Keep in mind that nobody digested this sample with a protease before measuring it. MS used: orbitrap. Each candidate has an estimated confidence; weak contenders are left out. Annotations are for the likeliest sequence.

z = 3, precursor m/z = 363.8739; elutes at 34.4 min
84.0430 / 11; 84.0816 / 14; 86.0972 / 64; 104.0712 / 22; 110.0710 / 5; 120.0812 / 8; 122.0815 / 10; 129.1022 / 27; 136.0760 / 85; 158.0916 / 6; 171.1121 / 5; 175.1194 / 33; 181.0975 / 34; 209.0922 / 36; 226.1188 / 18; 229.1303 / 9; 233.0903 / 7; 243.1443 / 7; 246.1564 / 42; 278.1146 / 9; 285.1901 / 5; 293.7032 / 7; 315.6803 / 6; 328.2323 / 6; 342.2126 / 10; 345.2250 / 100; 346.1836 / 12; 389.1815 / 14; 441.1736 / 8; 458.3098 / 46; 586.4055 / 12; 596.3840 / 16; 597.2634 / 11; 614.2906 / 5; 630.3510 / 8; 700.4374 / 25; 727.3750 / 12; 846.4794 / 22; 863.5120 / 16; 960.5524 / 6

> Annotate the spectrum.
{"y(1)+ +R": 175.1194, "y(2)+ +A": 246.1564, "y(3)+ +V": 345.2250, "y(4)+ +I": 458.3098, "y(5)+ +K": 586.4055, "y(5)++": 293.7032, "y(7)+ +YN": 863.5120, "y(1)-NH3+": 158.0916, "y(2)-NH3+": 229.1303, "y(5)-NH3++": 285.1901, "y(6)-NH3++": 342.2126, "y(7)-NH3+": 846.4794, "b(2)-H2O+": 209.0922, "b(5)-H2O+": 614.2906, "b(6)-H2O+": 727.3750, "int VA": 171.1121, "int NK": 243.1443, "int YN": 278.1146, "Imm-K-NH3": 84.0816, "Imm-L/I": 86.0972, "Imm-Y": 136.0760}

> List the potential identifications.
EPYNKIVAR
Confidence: secure, 99%

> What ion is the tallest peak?
The ion observed at m/z 345.2250 is y(3)+. It represents the last 3 residues (VAR), charge 1+.